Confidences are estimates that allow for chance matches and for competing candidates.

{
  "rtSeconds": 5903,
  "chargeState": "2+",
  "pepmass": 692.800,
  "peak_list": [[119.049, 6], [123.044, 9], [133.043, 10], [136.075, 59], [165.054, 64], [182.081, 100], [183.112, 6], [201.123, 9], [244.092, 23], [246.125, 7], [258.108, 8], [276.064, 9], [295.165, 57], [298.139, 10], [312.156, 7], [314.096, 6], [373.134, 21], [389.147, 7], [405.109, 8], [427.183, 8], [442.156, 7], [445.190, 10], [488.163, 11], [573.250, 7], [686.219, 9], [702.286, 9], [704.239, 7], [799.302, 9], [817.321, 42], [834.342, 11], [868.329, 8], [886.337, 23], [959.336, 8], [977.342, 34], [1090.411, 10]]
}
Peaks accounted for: [(182.081, "y1"), (136.075, "Imm-Y"), (295.165, "y2"), (817.321, "b7"), (977.342, "b8"), (244.092, "internal DQ"), (373.134, "internal EDQ"), (488.163, "internal DQED"), (445.190, "b4"), (133.043, "Imm-C(cam)"), (799.302, "b7-H2O"), (201.123, "b2"), (702.286, "b6"), (276.064, "internal DC[Carbamidomethyl]"), (959.336, "b8-H2O"), (405.109, "internal EDC[Carbamidomethyl]"), (258.108, "internal QE"), (427.183, "b4-H2O"), (573.250, "b5"), (389.147, "internal DC[Carbamidomethyl]I"), (312.156, "b3-H2O"), (183.112, "b2-H2O")]
Best hit: LSEDQEDC[Carbamidomethyl]ILY - firm, 99%
Modifications: carbamidomethylation on C8
Calculated mass: 1383.5864 Da
Intensity explained: 72%
Cleavage: one end was not made by the enzyme
Residues the ladder does not order: L1-S2, E3-D4

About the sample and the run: Digest: trypsin. Instrument: Q Exactive Plus.